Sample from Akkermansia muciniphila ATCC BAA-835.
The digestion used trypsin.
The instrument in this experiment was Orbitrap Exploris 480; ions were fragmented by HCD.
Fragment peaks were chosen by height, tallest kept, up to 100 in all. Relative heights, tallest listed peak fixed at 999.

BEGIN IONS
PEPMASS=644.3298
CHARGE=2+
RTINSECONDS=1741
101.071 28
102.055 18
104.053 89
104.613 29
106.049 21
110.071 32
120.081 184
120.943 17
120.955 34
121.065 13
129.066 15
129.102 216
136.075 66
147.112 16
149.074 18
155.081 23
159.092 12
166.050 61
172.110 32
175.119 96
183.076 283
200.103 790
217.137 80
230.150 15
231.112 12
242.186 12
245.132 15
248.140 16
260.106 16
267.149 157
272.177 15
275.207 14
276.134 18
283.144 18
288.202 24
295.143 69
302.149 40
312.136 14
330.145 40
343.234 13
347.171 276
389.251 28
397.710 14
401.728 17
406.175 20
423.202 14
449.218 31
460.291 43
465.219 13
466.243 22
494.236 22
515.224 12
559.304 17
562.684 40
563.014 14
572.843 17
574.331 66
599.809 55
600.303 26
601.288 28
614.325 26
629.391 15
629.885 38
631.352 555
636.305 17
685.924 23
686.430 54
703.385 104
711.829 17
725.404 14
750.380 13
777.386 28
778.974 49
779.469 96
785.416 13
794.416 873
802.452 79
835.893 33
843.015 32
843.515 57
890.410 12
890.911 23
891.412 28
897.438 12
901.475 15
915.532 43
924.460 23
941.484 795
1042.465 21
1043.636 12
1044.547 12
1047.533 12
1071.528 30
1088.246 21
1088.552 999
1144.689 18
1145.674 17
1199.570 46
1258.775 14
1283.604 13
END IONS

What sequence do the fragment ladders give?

Precursor record: m/z 644.3298 | charge 2+ | neutral mass 1286.645 Da.

Stepping through the y ions from the C-terminus, beginning from water plus a proton (19.018):
y1 175.119: +156.101 = R
y2 288.202: +113.083 = L/I
y3 389.251: +101.049 = T
y4 460.291: +71.040 = A
y5 574.331: +114.040 = N
y6 631.352: +57.021 = G
y7 794.416: +163.064 = Y
y8 941.484: +147.068 = F
y9 1088.552: +147.068 = F
Subtract the last y ion from the whole peptide (MH+): 199.10 = tentatively A + Q, order unknown

For the b series, read from the N-terminus and start from a proton (1.007):
b2 200.103: +199.096 = tentatively A + Q, order unknown
b3 347.171: +147.068 = F
b4 494.236: +147.065 = F

Combined: [199.096 Da]FFYGNATLR. These steps give only the mass of each gap. I and L are not distinguished.

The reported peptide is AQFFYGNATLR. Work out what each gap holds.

The gap of 199.096 is AQ, calculated 199.096.
Calculated mass 1286.641 Da; observed 1286.645 Da.

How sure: 0.99
Labelled peaks:
175.119  y1
288.202  y2
389.251  y3
460.291  y4
574.331  y5
631.352  y6
794.416  y7
397.710  y7^2+
941.484  y8
1088.552  y9
200.103  b2
347.171  b3
494.236  b4
614.325  y6-17
777.386  y7-17
924.460  y8-17
1071.528  y9-17
599.809  y10-18^2+
183.076  b2-17
330.145  b3-17
172.110  a2
466.243  a4
248.140  int(QF-28)
267.149  int(FF-28)
276.134  int(QF)
295.143  int(FF)
406.175  int(YGNA)
423.202  int(QFF)
101.071  imm Q
120.081  imm F
136.075  imm Y